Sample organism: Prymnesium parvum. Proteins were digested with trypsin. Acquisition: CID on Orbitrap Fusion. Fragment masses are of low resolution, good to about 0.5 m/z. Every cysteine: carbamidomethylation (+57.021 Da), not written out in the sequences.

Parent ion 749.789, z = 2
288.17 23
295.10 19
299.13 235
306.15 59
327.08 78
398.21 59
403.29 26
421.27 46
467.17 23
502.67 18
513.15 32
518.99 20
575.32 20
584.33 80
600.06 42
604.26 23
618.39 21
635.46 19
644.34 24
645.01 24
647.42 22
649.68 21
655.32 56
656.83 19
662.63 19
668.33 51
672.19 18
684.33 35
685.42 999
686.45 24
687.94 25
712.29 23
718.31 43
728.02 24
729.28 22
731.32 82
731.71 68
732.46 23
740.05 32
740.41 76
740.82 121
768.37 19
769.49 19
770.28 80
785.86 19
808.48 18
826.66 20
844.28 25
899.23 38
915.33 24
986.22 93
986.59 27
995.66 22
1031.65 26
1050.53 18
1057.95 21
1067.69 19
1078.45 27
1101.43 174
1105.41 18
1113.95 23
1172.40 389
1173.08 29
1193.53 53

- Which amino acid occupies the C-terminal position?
  Arginine (R)

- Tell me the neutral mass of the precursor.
  A neutral mass of 1497.563 Da follows from (m/z − 1.00728) × 2.

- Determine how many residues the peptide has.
  Residue count: 12.

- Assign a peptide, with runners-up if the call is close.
  #1 YYADSEDAYDMR, 0.99

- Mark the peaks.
    288.17 y2-H2O
  299.13 a2
  306.15 y2
  327.08 b2
  398.21 b3
  403.29 y3-H2O
  421.27 y3
  513.15 b4
  584.33 y4
  600.06 b5
  655.32 y5
  668.33 y11²⁺
  729.28 b6
  740.82 precursor-H2O²⁺
  770.28 y6
  844.28 b7
  899.23 y7
  915.33 b8
  986.22 y8
  1078.45 b9
  1101.43 y9
  1172.40 y10
  1193.53 b10